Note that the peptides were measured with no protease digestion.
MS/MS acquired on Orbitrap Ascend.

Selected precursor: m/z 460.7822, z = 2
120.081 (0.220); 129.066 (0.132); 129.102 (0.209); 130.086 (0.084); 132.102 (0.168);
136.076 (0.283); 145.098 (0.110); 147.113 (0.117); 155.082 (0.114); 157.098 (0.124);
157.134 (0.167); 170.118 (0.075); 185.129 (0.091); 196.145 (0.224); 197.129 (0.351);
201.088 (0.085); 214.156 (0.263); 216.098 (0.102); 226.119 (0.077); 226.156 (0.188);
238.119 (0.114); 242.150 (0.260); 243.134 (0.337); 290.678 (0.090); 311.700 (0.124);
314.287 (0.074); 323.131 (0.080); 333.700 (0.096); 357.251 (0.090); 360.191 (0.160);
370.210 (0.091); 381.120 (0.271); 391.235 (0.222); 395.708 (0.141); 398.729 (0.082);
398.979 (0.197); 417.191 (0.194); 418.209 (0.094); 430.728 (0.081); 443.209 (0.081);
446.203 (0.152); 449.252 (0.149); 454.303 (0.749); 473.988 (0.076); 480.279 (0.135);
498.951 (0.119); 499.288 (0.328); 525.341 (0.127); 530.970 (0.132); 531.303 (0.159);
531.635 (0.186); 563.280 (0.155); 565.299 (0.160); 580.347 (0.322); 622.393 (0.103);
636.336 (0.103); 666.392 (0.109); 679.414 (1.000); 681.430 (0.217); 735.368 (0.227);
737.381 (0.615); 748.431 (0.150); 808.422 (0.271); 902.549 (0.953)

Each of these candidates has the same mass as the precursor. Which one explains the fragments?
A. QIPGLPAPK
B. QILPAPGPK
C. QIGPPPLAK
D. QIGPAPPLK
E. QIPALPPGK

D: QIGPAPPLK. Matching the b and y ions to the spectrum gives 4 for A, 3 for B, 6 for C, 8 for D and 3 for E.

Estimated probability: 0.99
Peak annotations: y7 at 679.414, y4 at 454.303, a2 at 214.156, b2 at 242.150, y1-H2O at 129.102, b5-H2O at 449.252, y5 at 525.341, y6^2+ at 311.700, y1 at 147.113, y6 at 622.393, y3 at 357.251, y1-NH3 at 130.086, internal GPA at 226.119